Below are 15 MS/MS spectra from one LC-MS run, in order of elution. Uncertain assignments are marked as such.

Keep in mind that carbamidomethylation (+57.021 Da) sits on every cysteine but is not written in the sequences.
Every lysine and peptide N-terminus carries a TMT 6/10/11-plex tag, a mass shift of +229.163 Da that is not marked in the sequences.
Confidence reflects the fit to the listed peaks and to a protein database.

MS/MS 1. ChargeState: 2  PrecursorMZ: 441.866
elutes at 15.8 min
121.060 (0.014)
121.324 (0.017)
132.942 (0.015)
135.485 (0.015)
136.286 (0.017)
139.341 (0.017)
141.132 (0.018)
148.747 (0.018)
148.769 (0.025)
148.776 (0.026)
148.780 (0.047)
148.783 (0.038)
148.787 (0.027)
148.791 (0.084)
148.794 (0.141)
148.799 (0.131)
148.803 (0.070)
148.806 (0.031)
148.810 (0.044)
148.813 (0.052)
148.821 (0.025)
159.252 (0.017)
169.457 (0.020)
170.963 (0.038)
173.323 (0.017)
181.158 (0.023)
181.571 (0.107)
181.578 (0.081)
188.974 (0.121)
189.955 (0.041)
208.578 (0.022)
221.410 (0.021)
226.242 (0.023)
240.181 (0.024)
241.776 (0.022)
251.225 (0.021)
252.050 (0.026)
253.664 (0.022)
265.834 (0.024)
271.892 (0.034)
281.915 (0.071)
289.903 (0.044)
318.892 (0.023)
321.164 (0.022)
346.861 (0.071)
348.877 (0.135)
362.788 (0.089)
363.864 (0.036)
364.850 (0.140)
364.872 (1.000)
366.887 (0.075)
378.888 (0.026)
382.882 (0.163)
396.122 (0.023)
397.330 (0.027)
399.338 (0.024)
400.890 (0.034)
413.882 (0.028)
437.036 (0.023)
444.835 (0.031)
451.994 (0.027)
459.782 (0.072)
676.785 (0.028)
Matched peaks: none made
What it could be: unidentified

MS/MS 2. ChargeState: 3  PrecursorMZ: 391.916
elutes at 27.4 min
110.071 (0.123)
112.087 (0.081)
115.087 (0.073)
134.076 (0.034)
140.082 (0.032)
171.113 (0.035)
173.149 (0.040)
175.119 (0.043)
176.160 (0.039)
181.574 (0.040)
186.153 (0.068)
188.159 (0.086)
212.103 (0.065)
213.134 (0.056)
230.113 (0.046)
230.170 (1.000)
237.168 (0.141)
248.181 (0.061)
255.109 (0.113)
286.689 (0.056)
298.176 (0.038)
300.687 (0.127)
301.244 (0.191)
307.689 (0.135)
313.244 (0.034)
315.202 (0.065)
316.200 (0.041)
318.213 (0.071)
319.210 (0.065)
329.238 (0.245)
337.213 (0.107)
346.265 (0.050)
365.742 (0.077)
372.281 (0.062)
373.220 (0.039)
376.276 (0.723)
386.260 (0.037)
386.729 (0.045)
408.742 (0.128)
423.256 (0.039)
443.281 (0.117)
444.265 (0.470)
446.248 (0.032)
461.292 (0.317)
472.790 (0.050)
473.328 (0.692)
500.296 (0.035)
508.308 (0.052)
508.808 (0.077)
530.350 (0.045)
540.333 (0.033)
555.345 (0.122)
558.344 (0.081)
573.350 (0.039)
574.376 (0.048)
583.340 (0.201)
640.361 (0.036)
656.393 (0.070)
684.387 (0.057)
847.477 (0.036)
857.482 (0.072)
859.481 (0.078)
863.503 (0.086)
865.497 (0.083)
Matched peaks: none made
What it could be: no reliable match

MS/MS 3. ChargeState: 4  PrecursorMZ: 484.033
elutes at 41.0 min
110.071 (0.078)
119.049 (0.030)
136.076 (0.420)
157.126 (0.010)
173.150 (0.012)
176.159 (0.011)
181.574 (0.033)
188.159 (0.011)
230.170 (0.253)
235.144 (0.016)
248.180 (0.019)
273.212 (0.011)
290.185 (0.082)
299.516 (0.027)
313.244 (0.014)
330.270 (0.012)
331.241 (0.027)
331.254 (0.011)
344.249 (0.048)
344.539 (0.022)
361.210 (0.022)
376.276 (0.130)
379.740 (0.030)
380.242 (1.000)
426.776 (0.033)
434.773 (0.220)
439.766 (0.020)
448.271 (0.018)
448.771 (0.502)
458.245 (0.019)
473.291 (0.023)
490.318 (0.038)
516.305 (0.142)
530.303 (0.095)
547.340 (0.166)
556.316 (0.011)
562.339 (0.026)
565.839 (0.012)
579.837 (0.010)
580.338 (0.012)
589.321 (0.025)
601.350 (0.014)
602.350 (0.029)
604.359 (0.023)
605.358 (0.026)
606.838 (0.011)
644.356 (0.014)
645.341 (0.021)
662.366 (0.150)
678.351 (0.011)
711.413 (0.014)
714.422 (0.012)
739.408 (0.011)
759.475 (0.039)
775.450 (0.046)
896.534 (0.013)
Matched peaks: none made
What it could be: unidentified

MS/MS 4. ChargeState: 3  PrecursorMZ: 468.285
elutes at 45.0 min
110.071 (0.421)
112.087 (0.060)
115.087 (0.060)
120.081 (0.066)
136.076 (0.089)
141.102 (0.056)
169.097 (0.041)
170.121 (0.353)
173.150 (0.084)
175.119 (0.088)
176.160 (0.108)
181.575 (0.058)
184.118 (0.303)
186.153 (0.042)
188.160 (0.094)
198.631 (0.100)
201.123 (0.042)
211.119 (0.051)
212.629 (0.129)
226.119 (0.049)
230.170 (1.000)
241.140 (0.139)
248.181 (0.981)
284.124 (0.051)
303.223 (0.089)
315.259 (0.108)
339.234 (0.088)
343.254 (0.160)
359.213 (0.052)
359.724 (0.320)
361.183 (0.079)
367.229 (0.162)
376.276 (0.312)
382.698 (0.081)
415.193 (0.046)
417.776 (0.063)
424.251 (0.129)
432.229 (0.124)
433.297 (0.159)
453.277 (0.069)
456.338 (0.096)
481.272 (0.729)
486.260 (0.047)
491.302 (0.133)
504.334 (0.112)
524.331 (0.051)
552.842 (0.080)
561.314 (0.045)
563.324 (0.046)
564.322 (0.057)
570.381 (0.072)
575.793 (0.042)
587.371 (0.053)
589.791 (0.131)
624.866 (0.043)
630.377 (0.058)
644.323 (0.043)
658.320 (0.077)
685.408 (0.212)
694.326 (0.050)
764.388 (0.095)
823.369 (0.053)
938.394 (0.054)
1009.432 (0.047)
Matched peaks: 112.087 -> immonium R-NH3 | 230.170 -> whole tag | 315.259 -> a1 | 343.254 -> b1 | 359.724 -> y4^2 | 376.276 -> y1 | 456.338 -> b2 | 491.302 -> y2 | 570.381 -> b3 | 630.377 -> y3-NH3 | 685.408 -> b4
What it could be: {"ILNDARDK": "90%"}
PTMs: only the fixed ones
Share of listed intensity explained: 28%
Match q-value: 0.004
From protein: DNA-directed RNA polymerase II subunit RPB1 (Polr2a, P08775)
Position in protein: 744-751

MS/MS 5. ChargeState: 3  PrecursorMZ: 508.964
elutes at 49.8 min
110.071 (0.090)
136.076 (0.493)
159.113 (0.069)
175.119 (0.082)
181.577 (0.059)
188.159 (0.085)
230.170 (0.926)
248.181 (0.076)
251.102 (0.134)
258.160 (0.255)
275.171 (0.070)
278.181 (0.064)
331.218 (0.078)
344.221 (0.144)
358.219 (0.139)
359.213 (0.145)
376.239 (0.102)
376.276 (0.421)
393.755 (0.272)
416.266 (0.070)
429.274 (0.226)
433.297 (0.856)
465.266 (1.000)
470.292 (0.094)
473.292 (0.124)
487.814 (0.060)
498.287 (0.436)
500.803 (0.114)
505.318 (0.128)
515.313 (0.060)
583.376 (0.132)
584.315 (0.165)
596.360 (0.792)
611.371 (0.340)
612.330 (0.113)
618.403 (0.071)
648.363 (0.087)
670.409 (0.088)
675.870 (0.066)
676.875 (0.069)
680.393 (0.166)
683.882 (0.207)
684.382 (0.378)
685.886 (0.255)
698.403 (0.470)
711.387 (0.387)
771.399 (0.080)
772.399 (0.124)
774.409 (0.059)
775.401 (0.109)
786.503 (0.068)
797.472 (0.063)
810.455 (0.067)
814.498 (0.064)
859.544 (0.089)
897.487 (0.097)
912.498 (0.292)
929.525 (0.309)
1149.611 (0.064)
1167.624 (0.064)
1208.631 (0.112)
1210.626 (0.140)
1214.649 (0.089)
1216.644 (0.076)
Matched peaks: none made
What it could be: no peptide assigned

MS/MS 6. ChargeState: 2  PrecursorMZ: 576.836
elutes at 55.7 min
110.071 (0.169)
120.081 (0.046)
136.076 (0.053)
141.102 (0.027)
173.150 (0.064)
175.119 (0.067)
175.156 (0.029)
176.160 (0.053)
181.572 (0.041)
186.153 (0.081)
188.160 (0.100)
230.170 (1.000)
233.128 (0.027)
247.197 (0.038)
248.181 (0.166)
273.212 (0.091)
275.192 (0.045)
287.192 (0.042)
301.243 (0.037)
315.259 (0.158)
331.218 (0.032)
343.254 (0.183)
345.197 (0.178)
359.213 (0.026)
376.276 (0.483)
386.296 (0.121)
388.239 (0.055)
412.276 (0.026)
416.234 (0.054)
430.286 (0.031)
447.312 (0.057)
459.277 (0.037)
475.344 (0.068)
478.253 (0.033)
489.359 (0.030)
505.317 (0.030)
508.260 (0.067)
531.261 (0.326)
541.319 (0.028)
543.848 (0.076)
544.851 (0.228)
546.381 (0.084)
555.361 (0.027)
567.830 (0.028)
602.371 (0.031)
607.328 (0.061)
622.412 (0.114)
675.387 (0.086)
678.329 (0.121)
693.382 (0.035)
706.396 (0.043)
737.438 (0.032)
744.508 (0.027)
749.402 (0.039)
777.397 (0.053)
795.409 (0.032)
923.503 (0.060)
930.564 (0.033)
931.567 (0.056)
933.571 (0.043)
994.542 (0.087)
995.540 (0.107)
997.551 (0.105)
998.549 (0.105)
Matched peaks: none made
What it could be: unassigned

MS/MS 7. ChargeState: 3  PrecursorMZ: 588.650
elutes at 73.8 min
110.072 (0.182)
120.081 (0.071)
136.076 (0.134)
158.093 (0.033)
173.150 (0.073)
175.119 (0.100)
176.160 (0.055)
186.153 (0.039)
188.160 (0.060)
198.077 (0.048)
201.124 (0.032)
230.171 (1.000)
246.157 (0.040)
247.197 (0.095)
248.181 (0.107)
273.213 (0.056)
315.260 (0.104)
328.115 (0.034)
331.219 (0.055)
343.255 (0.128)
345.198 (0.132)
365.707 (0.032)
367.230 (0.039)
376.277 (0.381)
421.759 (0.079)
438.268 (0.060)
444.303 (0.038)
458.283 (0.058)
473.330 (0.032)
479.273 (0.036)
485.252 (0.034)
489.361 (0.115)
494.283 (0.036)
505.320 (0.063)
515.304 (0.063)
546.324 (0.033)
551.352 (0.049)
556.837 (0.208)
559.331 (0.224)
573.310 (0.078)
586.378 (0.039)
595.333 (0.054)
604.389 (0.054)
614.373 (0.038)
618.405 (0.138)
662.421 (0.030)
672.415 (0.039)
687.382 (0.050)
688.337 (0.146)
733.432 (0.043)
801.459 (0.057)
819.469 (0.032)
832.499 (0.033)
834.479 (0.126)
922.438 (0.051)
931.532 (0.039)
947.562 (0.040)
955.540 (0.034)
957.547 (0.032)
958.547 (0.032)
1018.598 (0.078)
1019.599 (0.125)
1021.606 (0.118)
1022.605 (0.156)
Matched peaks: 120.081 -> immonium F | 136.076 -> immonium Y | 230.171 -> whole tag | 331.219 -> b1 | 376.277 -> y1 | 421.759 -> y4^2 | 479.273 -> y5^2 | 494.283 -> b2 | 595.333 -> b3 | 662.421 -> y3-NH3 | 922.438 -> b6 | 957.547 -> y5 | 958.547 -> y5 isotope
What it could be: {"TYTPDDYFRK": "85%"}
PTMs: only the fixed ones
Share of listed intensity explained: 34%
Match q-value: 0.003
From protein: Synaptotagmin-17 (Syt17, Q920M7)
Position in protein: 143-152

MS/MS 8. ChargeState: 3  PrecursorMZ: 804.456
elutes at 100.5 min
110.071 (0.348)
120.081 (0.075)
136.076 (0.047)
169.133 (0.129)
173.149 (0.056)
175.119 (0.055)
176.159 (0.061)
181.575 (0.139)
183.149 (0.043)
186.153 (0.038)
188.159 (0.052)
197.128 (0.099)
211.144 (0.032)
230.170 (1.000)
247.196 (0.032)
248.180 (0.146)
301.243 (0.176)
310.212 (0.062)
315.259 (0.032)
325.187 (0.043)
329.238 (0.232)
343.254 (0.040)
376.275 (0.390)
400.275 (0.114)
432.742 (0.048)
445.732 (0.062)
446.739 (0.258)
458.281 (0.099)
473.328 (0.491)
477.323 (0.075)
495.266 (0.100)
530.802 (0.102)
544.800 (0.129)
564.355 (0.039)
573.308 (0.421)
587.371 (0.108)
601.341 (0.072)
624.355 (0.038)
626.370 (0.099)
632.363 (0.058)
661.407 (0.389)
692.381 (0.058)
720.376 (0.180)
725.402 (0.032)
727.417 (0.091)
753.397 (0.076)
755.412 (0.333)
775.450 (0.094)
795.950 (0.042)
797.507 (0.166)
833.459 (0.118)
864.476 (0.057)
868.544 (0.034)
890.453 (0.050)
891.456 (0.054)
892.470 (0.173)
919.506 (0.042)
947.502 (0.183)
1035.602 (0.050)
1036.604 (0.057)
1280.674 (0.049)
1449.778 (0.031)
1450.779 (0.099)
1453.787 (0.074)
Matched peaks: none made
What it could be: unidentified
Part of the spectrum fits: VEDFLNPSTK, 2+, precursor 804.46. Ions: 376.275 -> y1 | 458.281 -> b2 | 477.323 -> y2 | 564.355 -> y3 | 573.308 -> b3 | 661.407 -> y4 | 720.376 -> b4 | 775.450 -> y5 | 833.459 -> b5 | 947.502 -> b6 | 1035.602 -> y7

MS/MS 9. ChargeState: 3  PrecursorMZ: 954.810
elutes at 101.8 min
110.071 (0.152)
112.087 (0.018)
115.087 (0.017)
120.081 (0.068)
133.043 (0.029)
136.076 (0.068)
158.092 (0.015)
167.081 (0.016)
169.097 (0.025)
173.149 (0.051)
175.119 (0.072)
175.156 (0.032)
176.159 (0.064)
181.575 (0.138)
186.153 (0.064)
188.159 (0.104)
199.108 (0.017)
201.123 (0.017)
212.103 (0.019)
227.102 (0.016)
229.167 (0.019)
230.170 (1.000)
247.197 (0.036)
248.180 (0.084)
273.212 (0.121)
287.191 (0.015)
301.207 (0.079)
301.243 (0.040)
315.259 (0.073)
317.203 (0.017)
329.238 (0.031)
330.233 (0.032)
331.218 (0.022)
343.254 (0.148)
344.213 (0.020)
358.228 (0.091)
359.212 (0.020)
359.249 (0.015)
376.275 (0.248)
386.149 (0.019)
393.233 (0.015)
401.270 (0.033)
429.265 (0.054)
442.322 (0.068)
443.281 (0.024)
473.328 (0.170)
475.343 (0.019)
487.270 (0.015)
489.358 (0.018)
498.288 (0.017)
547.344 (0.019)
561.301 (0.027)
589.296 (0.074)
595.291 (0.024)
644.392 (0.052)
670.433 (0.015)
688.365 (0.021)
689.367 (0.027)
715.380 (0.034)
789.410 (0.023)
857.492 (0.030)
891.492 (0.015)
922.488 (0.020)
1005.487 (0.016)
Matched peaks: 112.087 -> immonium R-NH3 | 120.081 -> immonium F | 133.043 -> immonium C(cam) | 136.076 -> immonium Y | 230.170 -> whole tag | 273.212 -> a1 | 301.207 -> b1 | 330.233 -> a2 | 358.228 -> b2 | 359.249 -> y1-NH3 | 376.275 -> y1 | 401.270 -> a3 | 429.265 -> b3 | 473.328 -> y2 | 561.301 -> a4 | 589.296 -> b4 | 644.392 -> y4 | 688.365 -> b5 | 789.410 -> b6 | 922.488 -> y6 | 1005.487 -> b8
What it could be: {"AGACVTSESTVMRDVFYDGNPK": "99%"}
PTMs: only the fixed ones
Share of listed intensity explained: 57%
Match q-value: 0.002
From protein: Protein adenylyltransferase SelO, mitochondrial (Selenoo, Q9DBC0)
Position in protein: 217-238

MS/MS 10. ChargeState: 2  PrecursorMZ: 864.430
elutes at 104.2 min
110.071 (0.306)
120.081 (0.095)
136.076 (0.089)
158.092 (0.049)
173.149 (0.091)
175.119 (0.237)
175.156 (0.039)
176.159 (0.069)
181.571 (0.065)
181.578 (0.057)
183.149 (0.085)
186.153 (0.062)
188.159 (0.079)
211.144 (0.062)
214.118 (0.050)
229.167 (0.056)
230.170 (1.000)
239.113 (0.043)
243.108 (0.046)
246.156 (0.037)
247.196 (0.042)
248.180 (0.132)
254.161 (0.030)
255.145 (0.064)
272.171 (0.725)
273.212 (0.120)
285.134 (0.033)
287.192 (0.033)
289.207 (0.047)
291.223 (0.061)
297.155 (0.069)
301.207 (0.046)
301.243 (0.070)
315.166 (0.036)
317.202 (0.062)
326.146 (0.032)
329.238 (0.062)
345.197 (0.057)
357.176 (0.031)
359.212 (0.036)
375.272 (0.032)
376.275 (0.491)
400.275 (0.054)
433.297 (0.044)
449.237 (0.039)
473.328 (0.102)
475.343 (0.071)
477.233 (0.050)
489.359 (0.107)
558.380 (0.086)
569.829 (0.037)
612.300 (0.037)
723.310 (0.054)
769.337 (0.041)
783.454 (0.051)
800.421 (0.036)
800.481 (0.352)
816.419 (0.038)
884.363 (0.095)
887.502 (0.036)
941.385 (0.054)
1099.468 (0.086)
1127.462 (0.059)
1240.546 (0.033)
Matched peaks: none made
What it could be: not identified
Part of the spectrum fits: SCYEDGWLIK, 2+, precursor 864.95. Ions: 376.275 -> y1 | 477.233 -> b2 | 489.359 -> y2 | 769.337 -> b4 | 884.363 -> b5 | 941.385 -> b6 | 1127.462 -> b7 | 1240.546 -> b8

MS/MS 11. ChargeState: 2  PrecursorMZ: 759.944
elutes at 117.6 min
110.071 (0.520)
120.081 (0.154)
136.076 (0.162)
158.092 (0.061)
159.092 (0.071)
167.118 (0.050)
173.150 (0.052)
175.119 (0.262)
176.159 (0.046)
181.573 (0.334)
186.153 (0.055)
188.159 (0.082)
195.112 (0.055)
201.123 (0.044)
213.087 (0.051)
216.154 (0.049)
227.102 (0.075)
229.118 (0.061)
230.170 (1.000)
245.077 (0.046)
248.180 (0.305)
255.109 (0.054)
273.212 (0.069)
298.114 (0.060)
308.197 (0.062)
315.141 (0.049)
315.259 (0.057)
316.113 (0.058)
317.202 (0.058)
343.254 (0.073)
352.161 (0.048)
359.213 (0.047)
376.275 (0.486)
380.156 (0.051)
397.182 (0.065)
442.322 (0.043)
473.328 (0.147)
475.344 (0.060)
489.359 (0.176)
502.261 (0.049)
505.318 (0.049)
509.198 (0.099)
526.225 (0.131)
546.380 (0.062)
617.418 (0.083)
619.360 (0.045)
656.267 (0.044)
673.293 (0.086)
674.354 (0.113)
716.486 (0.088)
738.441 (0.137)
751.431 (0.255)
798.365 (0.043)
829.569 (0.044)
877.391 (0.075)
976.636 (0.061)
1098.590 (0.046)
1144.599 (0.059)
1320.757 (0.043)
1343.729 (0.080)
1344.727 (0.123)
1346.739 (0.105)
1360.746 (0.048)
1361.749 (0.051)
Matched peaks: 230.170 -> whole tag | 317.202 -> b1 | 376.275 -> y1 | 505.318 -> y2 | 619.360 -> y3 | 674.354 -> b4 | 751.431 -> p-NH3^2
What it could be: {"SLEDLLNEK": "60%"}

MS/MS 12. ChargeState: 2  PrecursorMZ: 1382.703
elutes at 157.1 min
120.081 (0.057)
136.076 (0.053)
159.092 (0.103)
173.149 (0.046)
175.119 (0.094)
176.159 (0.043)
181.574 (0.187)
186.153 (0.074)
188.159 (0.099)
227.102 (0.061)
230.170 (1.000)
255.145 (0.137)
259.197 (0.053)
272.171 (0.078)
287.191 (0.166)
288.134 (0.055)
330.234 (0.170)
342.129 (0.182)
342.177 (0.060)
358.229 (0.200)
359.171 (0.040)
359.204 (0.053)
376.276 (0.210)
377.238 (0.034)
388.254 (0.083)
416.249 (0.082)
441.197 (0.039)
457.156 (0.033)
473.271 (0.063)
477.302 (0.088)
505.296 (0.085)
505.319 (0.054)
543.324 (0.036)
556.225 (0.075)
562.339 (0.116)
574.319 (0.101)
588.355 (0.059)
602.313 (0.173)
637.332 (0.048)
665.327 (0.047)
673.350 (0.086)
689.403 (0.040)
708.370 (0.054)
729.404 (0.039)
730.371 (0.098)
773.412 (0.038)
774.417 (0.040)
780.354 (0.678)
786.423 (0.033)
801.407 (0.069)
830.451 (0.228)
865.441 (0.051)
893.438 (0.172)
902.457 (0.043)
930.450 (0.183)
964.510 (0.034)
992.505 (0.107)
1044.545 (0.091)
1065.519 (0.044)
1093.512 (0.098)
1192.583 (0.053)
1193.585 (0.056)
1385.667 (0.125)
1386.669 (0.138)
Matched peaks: none made
What it could be: none found
Part of the spectrum fits: GAFCDLVWSDPEDVDTWAISPR, 2+, precursor 1383.16. Ions: 175.119 -> y1 | 272.171 -> y2 | 358.229 -> b2 | 359.204 -> y3 | 505.296 -> b3 | 543.324 -> y5 | 665.327 -> b4 | 729.404 -> y6 | 780.354 -> b5 | 830.451 -> y7 | 893.438 -> b6 | 992.505 -> b7 | 1044.545 -> y9 | 1385.667 -> y12

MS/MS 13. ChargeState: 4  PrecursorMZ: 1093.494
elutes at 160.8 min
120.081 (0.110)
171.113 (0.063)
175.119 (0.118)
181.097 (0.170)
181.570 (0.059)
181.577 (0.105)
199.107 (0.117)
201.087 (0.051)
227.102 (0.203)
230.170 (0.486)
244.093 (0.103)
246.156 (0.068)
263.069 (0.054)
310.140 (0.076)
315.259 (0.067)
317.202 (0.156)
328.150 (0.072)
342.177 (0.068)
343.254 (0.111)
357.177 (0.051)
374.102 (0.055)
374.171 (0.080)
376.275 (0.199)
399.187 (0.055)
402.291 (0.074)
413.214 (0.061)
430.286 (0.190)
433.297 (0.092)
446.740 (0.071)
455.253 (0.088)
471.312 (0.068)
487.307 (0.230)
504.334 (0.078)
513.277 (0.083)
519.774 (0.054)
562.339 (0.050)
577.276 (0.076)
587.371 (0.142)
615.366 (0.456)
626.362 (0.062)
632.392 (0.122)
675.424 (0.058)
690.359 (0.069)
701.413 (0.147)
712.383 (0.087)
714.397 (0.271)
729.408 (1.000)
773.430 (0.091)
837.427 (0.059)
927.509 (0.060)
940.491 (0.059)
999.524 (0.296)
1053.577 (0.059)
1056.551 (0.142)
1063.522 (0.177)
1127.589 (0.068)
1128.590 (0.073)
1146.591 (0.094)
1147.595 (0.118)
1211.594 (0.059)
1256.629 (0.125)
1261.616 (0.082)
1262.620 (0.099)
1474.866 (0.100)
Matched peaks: none made
What it could be: none found

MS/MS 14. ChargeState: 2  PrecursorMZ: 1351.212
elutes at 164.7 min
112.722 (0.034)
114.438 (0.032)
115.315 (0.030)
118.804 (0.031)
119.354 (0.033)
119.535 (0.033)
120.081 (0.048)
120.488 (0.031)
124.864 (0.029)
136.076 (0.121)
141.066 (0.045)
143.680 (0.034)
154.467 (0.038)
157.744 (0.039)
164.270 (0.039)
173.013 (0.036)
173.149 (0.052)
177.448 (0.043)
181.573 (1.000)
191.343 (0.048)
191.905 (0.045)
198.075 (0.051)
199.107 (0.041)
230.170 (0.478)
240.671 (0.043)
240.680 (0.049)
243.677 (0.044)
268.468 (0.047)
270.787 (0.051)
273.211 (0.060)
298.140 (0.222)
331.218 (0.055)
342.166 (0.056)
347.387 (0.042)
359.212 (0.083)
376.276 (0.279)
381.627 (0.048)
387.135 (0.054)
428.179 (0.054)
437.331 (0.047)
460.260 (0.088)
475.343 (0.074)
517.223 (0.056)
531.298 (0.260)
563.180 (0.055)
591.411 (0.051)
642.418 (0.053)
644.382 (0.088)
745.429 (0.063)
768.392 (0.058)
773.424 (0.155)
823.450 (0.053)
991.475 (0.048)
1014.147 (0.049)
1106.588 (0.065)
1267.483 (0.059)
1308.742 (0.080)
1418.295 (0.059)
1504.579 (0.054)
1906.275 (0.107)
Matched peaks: none made
What it could be: no peptide assigned

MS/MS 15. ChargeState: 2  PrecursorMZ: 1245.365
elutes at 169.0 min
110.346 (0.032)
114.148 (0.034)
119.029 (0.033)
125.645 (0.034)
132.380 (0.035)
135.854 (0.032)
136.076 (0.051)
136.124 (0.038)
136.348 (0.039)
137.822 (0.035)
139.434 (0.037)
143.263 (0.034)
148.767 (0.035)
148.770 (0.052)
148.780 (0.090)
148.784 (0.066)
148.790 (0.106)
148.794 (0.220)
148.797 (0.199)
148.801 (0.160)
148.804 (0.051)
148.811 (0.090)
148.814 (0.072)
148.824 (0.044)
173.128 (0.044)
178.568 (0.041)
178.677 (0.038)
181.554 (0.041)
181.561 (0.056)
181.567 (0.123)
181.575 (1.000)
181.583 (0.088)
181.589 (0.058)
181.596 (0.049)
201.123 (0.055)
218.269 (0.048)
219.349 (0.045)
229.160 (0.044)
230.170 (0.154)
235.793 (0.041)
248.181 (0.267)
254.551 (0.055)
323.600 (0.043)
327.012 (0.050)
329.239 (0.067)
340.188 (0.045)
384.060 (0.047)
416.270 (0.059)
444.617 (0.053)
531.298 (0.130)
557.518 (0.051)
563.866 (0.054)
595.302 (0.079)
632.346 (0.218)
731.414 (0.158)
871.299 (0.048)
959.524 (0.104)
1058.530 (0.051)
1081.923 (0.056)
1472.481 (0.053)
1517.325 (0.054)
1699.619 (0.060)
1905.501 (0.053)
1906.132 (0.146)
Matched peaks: none made
What it could be: no peptide assigned

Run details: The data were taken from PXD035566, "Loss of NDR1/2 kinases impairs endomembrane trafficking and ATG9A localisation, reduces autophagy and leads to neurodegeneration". Source species: Mus musculus. The study asks how loss of the kinases NDR1 and NDR2 in neurons affects brain proteostasis, endocytosis and autophagy. Hippocampi from five neuron-specific Ndr1/2 double knockout mice and five control littermates at postnatal day 20 were TMT 10-plex labelled and analysed for total proteome and phosphoproteome. Only two runs are deposited: one high-pH fraction of the total proteome acquired with two fragmentation methods. Sample details: strain: C57BL/6J background; material: hippocampus; time: postnatal day 20; extract: total proteome (phospho-enrichment flow-through), high-pH reversed-phase fraction; tmt mix: 5 control and 5 Ndr1/2 double knockout hippocampi; fraction: high-pH fraction 4. Protein cleavage by trypsin. Spectra from Orbitrap Eclipse, fragmentation method HCD.